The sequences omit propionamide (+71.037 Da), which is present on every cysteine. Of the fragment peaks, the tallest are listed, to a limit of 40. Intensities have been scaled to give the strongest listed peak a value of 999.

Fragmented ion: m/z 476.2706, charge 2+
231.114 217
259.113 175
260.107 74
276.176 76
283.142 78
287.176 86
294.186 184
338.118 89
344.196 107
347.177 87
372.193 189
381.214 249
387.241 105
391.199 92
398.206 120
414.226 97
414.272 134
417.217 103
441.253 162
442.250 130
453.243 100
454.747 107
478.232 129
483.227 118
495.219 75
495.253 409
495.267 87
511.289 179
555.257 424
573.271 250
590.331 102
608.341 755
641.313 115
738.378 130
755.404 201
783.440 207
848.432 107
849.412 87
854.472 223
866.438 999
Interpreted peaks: 294.186 = y2 | 381.214 = y3 | 495.253 = y4 | 608.341 = y5 | 755.404 = y6 | 344.196 = b3 | 478.232 = y4-NH3 | 590.331 = y5-H2O | 738.378 = y6-NH3
Candidate peptides: {"LT[-18.0106]FLNSFK": "strong, 90%"}
Modifications: dehydration on T2; Explained intensity: 31%; Backbone bonds with an ion: 5 of 7; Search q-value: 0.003; Observed mass: 950.527 Da; Residues the ladder does not order: L1-T2, F7-K8

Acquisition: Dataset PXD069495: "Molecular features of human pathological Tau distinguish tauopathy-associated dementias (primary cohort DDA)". Species sampled: Homo sapiens. Sample details: material: cerebral cortex; clinical group: chronic traumatic encephalopathy; extract: sarkosyl-insoluble fraction. Digestion protease: trypsin. Which instrument? timsTOF Pro.